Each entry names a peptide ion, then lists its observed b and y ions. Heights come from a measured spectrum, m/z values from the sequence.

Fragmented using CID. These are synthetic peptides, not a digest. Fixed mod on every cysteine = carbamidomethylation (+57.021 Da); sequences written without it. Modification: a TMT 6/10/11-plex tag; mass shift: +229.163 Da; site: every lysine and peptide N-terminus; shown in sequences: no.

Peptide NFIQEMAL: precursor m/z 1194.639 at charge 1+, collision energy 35
<pre>
344.213 = 30 b1
463.222 = 70 y4
491.282 = 160 b2
604.366 = 250 b3
704.365 = 30 y6
732.424 = 290 b4
861.467 = 739 b5
992.507 = 889 b6
1063.544 = 999 b7
</pre>

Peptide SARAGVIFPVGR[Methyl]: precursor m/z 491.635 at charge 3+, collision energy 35
<pre>
173.116 = 20 y3++
189.135 = 110 y1
221.642 = 100 y4++
246.156 = 50 y2
272.674 = 20 b3++
295.176 = 40 y5++
308.192 = 30 b4++
345.224 = 110 y3
351.719 = 60 y6++
386.237 = 10 b6++
388.239 = 20 b2
401.253 = 30 y7++
429.763 = 50 y8++
442.277 = 999 y4
465.282 = 639 y9++
516.314 = 360 b8++
543.333 = 30 y10++
544.340 = 40 b3
564.840 = 190 b9++
589.346 = 370 y5
614.374 = 240 b10++
615.378 = 280 b4
642.885 = 619 b11++
672.399 = 20 b5
702.430 = 20 y6
884.552 = 30 b7
1031.620 = 40 b8
1128.673 = 10 b9
</pre>

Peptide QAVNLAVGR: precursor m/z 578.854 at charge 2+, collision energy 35
<pre>
175.119 = 100 y1
232.140 = 60 y2
315.190 = 30 y6++
331.209 = 120 y3
358.229 = 589 b1
402.246 = 150 y4
429.266 = 380 b2
515.330 = 150 y5
528.334 = 290 b3
629.373 = 290 y6
642.377 = 689 b4
728.441 = 390 y7
755.461 = 420 b5
799.478 = 999 y8
826.498 = 809 b6
925.567 = 420 b7
982.588 = 300 b8
</pre>

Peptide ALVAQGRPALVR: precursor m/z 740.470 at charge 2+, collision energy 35
<pre>
274.187 = 28 y2
301.207 = 239 b1
387.271 = 42 y3
414.291 = 338 b2
458.309 = 14 y4
463.293 = 70 b7++
484.293 = 113 y9++
511.819 = 42 b8++
513.360 = 366 b3
547.338 = 42 b9++
555.361 = 520 y5
584.397 = 211 b4
590.370 = 127 y11++
603.880 = 127 b10++
653.414 = 324 b11++
711.462 = 999 y6
712.456 = 366 b5
768.484 = 42 y7
769.477 = 84 b6
896.542 = 70 y8
925.578 = 352 b7
967.580 = 113 y9
1022.631 = 56 b8
1066.648 = 127 y10
1093.668 = 14 b9
1179.732 = 84 y11
1206.752 = 56 b10
1305.820 = 535 b11
</pre>

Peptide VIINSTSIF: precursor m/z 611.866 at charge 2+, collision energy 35
<pre>
279.170 = 333 y2
555.407 = 166 b3
857.529 = 333 b6
944.561 = 999 b7
</pre>

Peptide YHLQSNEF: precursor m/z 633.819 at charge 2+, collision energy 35
<pre>
295.129 = 10 y2
386.221 = 50 b4++
393.234 = 20 b1
429.737 = 20 b5++
486.759 = 80 b6++
496.204 = 30 y4
530.292 = 90 b2
551.280 = 999 b7++
624.262 = 70 y5
643.377 = 90 b3
737.346 = 20 y6
771.435 = 170 b4
858.467 = 50 b5
874.405 = 10 y7
972.510 = 30 b6
</pre>

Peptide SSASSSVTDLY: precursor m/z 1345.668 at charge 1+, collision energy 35
<pre>
404.234 = 10 b2
475.271 = 30 b3
562.303 = 50 b4
649.335 = 50 b5
736.367 = 120 b6
835.436 = 150 b7
936.484 = 120 b8
1051.510 = 999 b9
1164.595 = 509 b10
</pre>